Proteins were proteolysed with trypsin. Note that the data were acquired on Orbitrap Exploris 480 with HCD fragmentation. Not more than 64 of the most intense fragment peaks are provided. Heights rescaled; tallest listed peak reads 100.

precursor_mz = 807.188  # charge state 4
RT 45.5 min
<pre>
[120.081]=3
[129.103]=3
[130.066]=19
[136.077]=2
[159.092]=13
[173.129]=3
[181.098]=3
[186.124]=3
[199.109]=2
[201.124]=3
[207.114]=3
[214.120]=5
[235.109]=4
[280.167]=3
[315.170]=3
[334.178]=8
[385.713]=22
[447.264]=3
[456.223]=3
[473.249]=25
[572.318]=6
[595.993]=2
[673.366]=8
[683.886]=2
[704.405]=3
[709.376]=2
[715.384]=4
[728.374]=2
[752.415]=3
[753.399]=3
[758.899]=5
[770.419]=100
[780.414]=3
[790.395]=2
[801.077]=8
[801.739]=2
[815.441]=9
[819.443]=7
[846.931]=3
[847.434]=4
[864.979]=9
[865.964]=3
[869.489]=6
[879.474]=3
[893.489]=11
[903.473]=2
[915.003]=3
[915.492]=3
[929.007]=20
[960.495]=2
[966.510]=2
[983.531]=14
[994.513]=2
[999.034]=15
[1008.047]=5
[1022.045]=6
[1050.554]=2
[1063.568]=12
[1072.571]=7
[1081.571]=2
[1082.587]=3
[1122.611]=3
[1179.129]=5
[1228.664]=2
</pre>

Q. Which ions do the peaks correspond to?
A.
  473.249 y4
  572.318 y5 +V
  673.366 y6 +T
  770.419 y7 +P
  385.713 y7++
  869.489 y8 +V
  983.531 y9 +N
  235.109 b2 +SF
  334.178 b3 +V
  447.264 b4 +L
  704.405 b6 +KE
  758.899 b13++
  815.441 b14++ +L
  864.979 b15++ +V
  893.489 b16++ +G
  595.993 b16+++
  929.007 b17++ +A
  1022.045 b18++ +W
  715.384 b19+++ +T
  1179.129 b21++ +VN
  1228.664 b22++ +V
  819.443 b22+++
  456.223 y4-NH3
  752.415 y7-H2O
  753.399 y7-NH3
  966.510 y9-NH3
  1063.568 b19-H2O++
  207.114 a2
  173.129 int. TV-CO
  181.098 int. PT-H2O
  186.124 int. VN-CO
  199.109 int. PT
  201.124 int. TV
  214.120 int. VN
  315.170 int. TVN
  120.081 imm(F)
  159.092 imm(W)

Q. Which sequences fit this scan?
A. SFVLKEPDRMVVDLVGAWTVNVPTVPSNR (prob. 98%)